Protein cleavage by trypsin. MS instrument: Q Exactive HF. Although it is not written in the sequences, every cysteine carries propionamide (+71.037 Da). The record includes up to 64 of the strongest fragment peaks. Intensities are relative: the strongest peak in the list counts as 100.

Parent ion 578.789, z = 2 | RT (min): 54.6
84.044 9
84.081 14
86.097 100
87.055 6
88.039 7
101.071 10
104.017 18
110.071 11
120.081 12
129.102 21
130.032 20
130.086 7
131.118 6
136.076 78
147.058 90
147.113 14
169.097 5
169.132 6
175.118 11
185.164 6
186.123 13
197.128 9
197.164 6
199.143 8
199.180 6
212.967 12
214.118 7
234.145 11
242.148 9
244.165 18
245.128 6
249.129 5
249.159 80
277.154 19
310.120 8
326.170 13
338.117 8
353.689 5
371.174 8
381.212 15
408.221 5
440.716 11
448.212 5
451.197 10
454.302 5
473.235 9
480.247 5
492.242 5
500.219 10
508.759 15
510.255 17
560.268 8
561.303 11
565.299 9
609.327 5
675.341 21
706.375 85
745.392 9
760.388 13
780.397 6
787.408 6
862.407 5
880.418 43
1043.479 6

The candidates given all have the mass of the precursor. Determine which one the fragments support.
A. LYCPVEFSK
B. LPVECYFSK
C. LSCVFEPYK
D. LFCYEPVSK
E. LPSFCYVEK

(A)

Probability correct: 0.99
Peak annotations:
| m/z | ion |
|---|---|
| 84.044 | imm. E-H2O |
| 84.081 | imm. K-NH3 |
| 86.097 | imm. L/I |
| 120.081 | imm. F |
| 129.102 | y1-H2O |
| 130.086 | y1-NH3 |
| 136.076 | imm. Y |
| 147.113 | y1 |
| 169.132 | PV-CO internal |
| 197.128 | PV internal |
| 234.145 | y2 |
| 249.159 | a2 |
| 277.154 | b2 |
| 310.120 | YC-CO internal |
| 326.170 | PVE internal |
| 338.117 | YC internal |
| 353.689 | y6²⁺ |
| 371.174 | CPV internal |
| 381.212 | y3 |
| 440.716 | y7²⁺ |
| 451.197 | b3 |
| 473.235 | PVEF internal |
| 492.242 | y4-H2O |
| 500.219 | CPVE internal |
| 510.255 | y4 |
| 560.268 | PVEFS internal |
| 609.327 | y5 |
| 706.375 | y6 |
| 862.407 | y7-H2O |
| 880.418 | y7 |
| 1043.479 | y8 |